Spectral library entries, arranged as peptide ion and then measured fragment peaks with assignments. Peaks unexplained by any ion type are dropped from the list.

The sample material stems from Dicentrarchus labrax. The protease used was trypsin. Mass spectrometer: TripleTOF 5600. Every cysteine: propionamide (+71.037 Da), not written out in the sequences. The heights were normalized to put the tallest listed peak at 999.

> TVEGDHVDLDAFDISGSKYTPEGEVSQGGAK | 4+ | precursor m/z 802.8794
(120.0826 195)(imm(F)) (129.1034 130)(y1-H2O) (201.1230 221)(b2) (263.1004 101)(internal FD) (332.1904 117)(y4) (443.2140 67)(internal VDLD) (460.2485 92)(y5) (530.2626 65)(y6-NH3) (547.2820 572)(y6) (576.7659 91)(b11 2+)
(639.2805 122)(b6) (646.3472 321)(y7) (650.2858 73)(b12 2+) (738.3401 104)(b7) (769.3830 65)(y15 2+) (775.3885 143)(y8) (797.8958 143)(y16 2+) (832.4185 546)(y9) (853.3641 156)(b8) (961.4489 170)(y10)
(1025.4733 78)(b19 2+) (1058.5095 999)(y11) (1081.4720 377)(b10) (1141.5378 65)(y12-H2O) (1152.5214 533)(b11) (1159.5682 260)(y12) (1299.5934 145)(b12) (1322.5822 117)(b25-H2O 2+) (1396.6001 104)(b13-H2O) (1414.6187 702)(b13)
(1681.8123 510)(y17) (1794.8770 130)(y18) (1909.9106 200)(y19) (2151.0122 182)(b20) (2563.1497 104)(b24)
Confidence: 0.99

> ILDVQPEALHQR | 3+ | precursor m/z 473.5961
(110.0711 43)(imm(H)) (187.1072 209)(internal DV-CO) (199.1803 361)(a2) (215.1028 78)(internal DV) (227.1756 385)(b2) (303.1757 65)(y2) (342.2036 96)(b3) (440.2355 278)(y3) (480.7566 172)(y8-H2O 2+) (539.2898 88)(y9 2+)
(553.3163 136)(y4) (624.3581 218)(y5) (753.3998 216)(y6) (832.4527 65)(y7-H2O) (833.4391 345)(y7-NH3) (850.4541 210)(y7) (961.4932 209)(y8-NH3) (978.5041 186)(y8) (1192.6128 999)(y10) (1305.6844 261)(y11)
(1418.7720 322)(parent)
Confidence: 0.99

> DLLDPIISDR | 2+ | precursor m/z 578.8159
(175.1210 34)(y1) (201.1227 328)(a2) (229.1184 385)(b2) (350.7024 110)(y6 2+) (377.1778 84)(y3) (457.2240 105)(b4) (490.2612 117)(y4) (603.3480 66)(y5) (700.3981 999)(y6) (815.4263 421)(y7)
(928.5146 188)(y8)
Confidence: 0.99

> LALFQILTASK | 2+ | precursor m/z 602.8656
(120.0833 46)(imm(F)) (157.1350 163)(a2) (185.1291 116)(b2) (261.1621 93)(internal LF) (298.2159 139)(b3) (305.1800 46)(y3) (332.1959 70)(internal ALF) (388.2192 46)(y4-H2O) (389.2205 70)(internal LFQ) (406.2287 139)(y4)
(519.3183 232)(y5) (573.3419 93)(b5) (632.4045 209)(y6) (686.4230 46)(b6) (742.4415 90)(y7-H2O) (760.4661 417)(y7) (889.5038 53)(y8-H2O) (907.5316 999)(y8) (1020.6049 371)(y9) (1091.6528 163)(y10)
Confidence: 0.99